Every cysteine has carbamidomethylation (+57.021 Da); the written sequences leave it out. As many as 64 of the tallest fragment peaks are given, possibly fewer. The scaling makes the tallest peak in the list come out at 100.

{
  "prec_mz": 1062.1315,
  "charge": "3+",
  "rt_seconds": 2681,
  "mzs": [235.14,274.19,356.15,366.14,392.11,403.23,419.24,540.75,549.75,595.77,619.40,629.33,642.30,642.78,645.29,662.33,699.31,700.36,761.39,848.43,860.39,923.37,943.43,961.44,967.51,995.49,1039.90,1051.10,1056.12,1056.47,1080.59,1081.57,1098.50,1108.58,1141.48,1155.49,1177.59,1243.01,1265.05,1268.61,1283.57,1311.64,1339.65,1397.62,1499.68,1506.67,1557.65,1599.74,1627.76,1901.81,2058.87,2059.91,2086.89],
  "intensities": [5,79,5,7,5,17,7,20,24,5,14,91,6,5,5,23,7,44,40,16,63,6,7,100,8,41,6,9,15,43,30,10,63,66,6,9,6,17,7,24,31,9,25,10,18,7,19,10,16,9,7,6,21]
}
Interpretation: VYRNEVSFICACQCNGQHTCAPEEVR
Estimated confidence: 0.99
Modifications: only the fixed ones
Precursor error: -0.5 ppm
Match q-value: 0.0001
Taxon: Dreissena polymorpha
Order not fixed by the main ion series: V1-R3, N4-E5, G16-Q17, P22-E23, V25-R26
Assignments: 235.14 a2 | 274.19 y2 | 356.15 internal-PEE | 392.11 internal-CAC | 403.23 y3 | 419.24 b3 | 540.75 y9-H2O(2+) | 549.75 y9(2+) | 629.33 y5 | 662.33 b5 | 699.31 y12(2+) | 700.36 y6 | 761.39 b6 | 848.43 b7 | 860.39 y7 | 923.37 y15(2+) | 943.43 y8-H2O | 961.44 y8 | 995.49 b8 | 1056.12 prec-H2O(3+) | 1056.47 prec-NH3(3+) | 1080.59 a9 | 1098.50 y9 | 1108.58 b9 | 1243.01 b20(2+) | 1268.61 b10 | 1283.57 y11 | 1339.65 b11 | 1397.62 y12 | 1499.68 b12 | 1557.65 y13 | 1901.81 b15 | 2086.89 b17

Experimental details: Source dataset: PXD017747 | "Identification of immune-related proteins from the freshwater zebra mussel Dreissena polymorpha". The sample is from Dreissena polymorpha. Proteolytic enzyme: trypsin. The peptides were measured on Q Exactive HF.